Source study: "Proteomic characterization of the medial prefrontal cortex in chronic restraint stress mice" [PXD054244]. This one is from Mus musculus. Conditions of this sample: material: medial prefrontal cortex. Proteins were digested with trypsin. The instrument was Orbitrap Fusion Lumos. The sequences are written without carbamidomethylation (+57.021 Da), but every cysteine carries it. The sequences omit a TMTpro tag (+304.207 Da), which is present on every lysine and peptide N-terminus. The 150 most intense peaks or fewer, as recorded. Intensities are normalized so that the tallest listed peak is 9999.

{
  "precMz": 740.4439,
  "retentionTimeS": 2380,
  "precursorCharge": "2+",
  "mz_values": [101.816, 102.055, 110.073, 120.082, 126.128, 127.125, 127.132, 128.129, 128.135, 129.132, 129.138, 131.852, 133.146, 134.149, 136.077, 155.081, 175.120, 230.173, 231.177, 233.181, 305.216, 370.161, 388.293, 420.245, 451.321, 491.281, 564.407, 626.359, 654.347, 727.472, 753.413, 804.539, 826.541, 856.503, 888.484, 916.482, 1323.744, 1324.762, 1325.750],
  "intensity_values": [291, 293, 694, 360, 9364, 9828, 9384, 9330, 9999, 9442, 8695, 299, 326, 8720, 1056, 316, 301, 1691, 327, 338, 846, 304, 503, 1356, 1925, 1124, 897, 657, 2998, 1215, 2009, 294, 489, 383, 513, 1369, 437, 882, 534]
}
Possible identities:
1. DAYVYLK (prob. 99%)
Mods: only the fixed ones; Intensity explained: 91%; Bonds covered: 6 of 6; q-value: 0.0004; Protein match: MICOS complex subunit Mic27 (Apool, Q78IK4); Residues the ladder does not order: none
Peaks accounted for:
ion	m/z
reporter ion	126.128
reporter ion	127.125
reporter ion	127.132
reporter ion	128.129
reporter ion	128.135
reporter ion	129.132
reporter ion	129.138
reporter ion	133.146
reporter ion	134.149
immonium Y	136.077
cleaved tag	305.216
b1	420.245
y1	451.321
b2	491.281
y2	564.407
b3	654.347
y3	727.472
b4	753.413
y4	826.541
a5	888.484
b5	916.482